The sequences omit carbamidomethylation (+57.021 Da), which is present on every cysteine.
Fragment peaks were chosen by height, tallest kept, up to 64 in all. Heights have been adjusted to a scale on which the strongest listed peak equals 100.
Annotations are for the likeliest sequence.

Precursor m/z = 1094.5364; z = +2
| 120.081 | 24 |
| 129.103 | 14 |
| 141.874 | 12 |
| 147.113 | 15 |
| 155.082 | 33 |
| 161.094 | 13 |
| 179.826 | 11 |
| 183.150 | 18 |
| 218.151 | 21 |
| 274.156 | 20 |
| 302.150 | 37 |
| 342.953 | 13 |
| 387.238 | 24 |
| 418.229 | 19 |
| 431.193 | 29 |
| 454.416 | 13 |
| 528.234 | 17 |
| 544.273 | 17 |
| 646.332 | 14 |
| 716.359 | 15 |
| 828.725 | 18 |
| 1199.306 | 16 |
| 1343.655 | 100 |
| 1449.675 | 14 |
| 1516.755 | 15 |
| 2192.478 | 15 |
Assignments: 120.08 [imm(F)], 129.10 [y1-H2O], 147.11 [y1], 155.08 [int(PG)], 183.15 [a2], 218.15 [y2], 302.15 [int(PGF)], 418.23 [y4], 431.19 [int(PGFE)], 544.27 [b5], 646.33 [y6], 1343.66 [y13]
Ranking:
1) LPGFEEATPETAEAVLDEAAK (90%)
Calculated mass: 2187.0583 Da
Mass error: -0.0 ppm
Intensity explained: 61%
Backbone bonds with an ion: 6 of 20
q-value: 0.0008
Neutral mass: 2187.058 Da

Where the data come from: The sample derives from Cupriavidus necator H16. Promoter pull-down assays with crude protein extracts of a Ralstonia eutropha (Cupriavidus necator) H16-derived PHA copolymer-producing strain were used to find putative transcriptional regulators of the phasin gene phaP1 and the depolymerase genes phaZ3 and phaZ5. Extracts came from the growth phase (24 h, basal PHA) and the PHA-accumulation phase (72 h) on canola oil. Protein cleavage by trypsin. These spectra were measured on Q Exactive HF. Note that fragments of known charge are reported as if singly charged.